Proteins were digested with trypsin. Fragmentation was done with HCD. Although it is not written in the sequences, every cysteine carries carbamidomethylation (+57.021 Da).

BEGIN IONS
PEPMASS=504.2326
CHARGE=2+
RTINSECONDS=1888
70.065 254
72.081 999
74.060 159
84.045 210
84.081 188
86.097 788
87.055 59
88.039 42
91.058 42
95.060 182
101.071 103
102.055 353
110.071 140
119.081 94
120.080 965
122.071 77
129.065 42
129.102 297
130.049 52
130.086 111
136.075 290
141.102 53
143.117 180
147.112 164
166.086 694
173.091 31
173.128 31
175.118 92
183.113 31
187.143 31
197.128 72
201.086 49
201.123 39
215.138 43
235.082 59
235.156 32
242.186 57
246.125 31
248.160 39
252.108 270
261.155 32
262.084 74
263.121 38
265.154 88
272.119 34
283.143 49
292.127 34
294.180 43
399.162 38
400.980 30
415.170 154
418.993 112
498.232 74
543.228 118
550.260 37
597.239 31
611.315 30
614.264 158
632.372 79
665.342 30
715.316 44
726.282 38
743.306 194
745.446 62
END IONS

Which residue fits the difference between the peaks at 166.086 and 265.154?
The distance between the peaks is 99.068, which fits the residue mass of valine (V), 99.068.

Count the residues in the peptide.
The peptide is 8 residues long.

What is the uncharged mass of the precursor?
Evaluating 2 × (m/z − 1.00728) gives 1006.451 Da.

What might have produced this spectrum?
NHYQAEVF
Reliability: high, 99%
Next best: none

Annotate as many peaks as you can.
immonium V (72.081) | immonium E-H2O (84.045) | a(1) (87.055) | immonium Q (101.071) | immonium E (102.055) | immonium H (110.071) | immonium F (120.080) | immonium Y (136.075) | y(1) (166.086) | internal-AE-CO (173.091) | internal-AE (201.086) | b(2)-NH3 (235.082) | b(2) (252.108) | y(2) (265.154) | b(4)++ (272.119) | internal-YQ (292.127) | b(3) (415.170) | b(4) (543.228) | b(5)-NH3 (597.239) | b(5) (614.264) | a(6) (715.316) | b(6)-NH3 (726.282) | b(6) (743.306)

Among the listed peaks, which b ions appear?
b2, b3, b4, b5 and b6.

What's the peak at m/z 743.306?
The ion b(6) accounts for m/z 743.306: the first 6 residues (NHYQAE), charge 1+.

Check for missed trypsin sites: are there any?
None were missed.